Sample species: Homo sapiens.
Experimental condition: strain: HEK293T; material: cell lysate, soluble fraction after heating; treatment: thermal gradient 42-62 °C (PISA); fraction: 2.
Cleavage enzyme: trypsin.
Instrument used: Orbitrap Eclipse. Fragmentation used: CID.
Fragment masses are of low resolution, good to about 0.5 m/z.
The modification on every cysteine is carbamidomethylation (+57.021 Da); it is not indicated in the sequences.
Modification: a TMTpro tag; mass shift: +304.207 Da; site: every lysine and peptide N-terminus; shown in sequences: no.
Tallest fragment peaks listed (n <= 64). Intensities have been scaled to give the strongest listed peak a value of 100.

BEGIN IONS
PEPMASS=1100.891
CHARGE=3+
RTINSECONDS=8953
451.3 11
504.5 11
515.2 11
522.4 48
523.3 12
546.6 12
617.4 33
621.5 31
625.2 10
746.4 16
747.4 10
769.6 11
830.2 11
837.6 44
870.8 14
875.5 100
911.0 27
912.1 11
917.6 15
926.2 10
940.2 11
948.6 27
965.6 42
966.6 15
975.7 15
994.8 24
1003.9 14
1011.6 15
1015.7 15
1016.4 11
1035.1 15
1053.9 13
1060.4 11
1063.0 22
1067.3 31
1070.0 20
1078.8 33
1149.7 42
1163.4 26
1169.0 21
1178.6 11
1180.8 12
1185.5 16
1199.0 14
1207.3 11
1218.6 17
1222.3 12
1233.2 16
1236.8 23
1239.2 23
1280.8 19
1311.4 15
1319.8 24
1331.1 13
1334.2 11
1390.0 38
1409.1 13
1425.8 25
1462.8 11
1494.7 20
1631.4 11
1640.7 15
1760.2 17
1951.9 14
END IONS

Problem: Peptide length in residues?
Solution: It contains 25 residues.

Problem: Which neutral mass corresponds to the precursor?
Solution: First m/z − 1.00728, then × 3: 3299.651 Da.

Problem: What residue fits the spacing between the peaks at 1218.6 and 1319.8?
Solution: gap=101.2; residue=threonine (T); residue mass=101.0

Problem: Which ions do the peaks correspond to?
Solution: [(451.3, "y1"), (522.4, "y2"), (621.5, "y3"), (837.6, "y5"), (965.6, "y6"), (1078.8, "y7"), (1149.7, "y8"), (1236.8, "y9"), (617.4, "b3"), (746.4, "b4"), (875.5, "b5"), (1218.6, "b8"), (1319.8, "b9"), (911.0, "b14++"), (1951.9, "b15"), (1169.0, "b19++"), (1390.0, "b23++"), (948.6, "y6-NH3"), (1462.8, "y11-H2O"), (1425.8, "b24++ or y24-H2O++"), (523.3, "y2 isotope"), (747.4, "b4 isotope"), (966.6, "y6 isotope")]

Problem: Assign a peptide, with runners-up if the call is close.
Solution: QLAEEPMDTDQGNSMLSAIQSEVAK, 99%

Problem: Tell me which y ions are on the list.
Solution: y1, y2, y3, y5, y6, y7, y8 and y9.

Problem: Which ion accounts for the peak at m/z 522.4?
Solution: Ion: y2. m/z: 522.4. Corresponds to the last 2 residues (AK), charge 1+.

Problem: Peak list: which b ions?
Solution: b3, b4, b5, b8, b9, b14, b15, b19 and b23.